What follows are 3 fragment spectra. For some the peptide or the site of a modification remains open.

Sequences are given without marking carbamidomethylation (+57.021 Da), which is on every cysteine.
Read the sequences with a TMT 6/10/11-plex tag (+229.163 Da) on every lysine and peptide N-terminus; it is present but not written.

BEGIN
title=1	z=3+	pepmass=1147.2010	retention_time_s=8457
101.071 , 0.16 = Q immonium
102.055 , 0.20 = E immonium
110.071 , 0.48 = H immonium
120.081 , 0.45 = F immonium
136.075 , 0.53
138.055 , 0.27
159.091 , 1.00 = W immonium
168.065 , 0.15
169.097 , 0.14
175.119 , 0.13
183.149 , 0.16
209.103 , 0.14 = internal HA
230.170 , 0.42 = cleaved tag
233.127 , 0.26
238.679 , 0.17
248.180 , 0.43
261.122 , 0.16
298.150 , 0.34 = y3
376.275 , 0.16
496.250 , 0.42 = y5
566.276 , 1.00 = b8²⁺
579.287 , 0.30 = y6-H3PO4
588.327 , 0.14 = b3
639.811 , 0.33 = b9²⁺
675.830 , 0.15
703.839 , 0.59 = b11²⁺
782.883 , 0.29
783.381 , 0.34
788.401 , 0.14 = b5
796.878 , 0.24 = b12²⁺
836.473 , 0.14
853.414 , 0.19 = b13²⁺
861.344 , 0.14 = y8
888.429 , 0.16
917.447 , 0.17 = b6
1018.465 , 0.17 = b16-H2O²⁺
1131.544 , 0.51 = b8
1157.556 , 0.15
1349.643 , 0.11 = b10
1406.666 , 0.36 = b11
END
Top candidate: RSDAEEVDFAGWLCSTIGLNQPST[+79.9663]PTHAA
Match confidence: 0.85
Precursor mass error: +1.7 ppm; Intensity explained: 68%; Backbone bonds with an ion: 12 of 28; Precursor neutral mass: 3438.581 Da; Order not fixed by the main ion series: R1-D3, A4-E5, V7-D8, C14-Q21, P22-T24, P25-T26, H27-A29

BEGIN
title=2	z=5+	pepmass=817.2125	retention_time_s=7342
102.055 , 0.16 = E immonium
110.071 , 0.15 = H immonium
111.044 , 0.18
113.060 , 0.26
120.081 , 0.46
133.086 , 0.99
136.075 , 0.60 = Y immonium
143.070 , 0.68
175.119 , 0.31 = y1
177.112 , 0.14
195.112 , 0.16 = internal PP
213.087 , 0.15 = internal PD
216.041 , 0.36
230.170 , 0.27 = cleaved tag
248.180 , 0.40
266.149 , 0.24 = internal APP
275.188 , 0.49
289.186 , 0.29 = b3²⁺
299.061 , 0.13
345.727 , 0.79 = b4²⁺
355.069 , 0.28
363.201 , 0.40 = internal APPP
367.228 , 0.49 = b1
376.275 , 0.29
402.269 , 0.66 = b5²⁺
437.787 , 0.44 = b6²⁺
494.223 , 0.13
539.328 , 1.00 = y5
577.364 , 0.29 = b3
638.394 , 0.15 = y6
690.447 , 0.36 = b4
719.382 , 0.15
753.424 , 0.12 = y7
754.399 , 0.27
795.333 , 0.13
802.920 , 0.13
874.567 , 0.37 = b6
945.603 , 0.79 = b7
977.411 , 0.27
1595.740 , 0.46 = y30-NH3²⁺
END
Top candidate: HPLILAAPPPDS[+79.9663]PAAEDVYDVPPPAPDLYDVPPGLR with an M+1 precursor
Match confidence: 0.35
Runners-up: HPLILAAPPPDSPAAEDVY[+79.9663]DVPPPAPDLYDVPPGLR with an M+1 precursor, 0.30; HPLILAAPPPDSPAAEDVYDVPPPAPDLY[+79.9663]DVPPGLR with an M+1 precursor, 0.20
The peaks do not settle the modification site.
Precursor neutral mass: 4081.026 Da (M+1 peak)

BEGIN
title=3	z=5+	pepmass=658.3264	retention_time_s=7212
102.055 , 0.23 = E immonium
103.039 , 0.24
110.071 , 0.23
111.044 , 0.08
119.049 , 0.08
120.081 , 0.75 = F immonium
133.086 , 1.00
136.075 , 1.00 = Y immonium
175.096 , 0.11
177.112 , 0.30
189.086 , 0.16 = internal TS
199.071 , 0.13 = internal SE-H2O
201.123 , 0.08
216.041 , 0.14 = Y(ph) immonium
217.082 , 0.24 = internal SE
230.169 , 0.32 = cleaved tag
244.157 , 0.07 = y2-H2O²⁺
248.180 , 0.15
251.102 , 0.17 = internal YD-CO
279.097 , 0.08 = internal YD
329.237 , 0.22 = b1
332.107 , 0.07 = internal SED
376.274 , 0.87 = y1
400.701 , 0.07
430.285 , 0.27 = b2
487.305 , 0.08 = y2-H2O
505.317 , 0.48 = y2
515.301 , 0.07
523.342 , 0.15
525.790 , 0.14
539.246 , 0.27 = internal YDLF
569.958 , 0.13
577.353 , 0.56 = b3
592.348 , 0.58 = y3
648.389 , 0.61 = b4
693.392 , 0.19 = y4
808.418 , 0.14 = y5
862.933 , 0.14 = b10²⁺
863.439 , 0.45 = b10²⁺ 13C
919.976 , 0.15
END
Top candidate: VTFAPTY[+79.9663]KYDLFSEDYDTSEK with an M+1 precursor
Match confidence: 0.50
Runners-up: VTFAPTYKY[+79.9663]DLFSEDYDTSEK with an M+1 precursor, 0.30; VTFAPT[+79.9663]YKYDLFSEDYDTSEK with an M+1 precursor, 0.15
The peaks do not settle the modification site.
Precursor neutral mass: 3286.596 Da (M+1 peak)

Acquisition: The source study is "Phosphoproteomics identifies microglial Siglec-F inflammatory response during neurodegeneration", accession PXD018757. In terms of species, the sample is from Mus musculus. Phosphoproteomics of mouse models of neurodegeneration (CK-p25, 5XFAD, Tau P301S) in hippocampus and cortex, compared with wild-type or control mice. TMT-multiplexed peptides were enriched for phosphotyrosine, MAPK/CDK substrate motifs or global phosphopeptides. Proteins were cut into peptides with trypsin. Fragmentation method: HCD.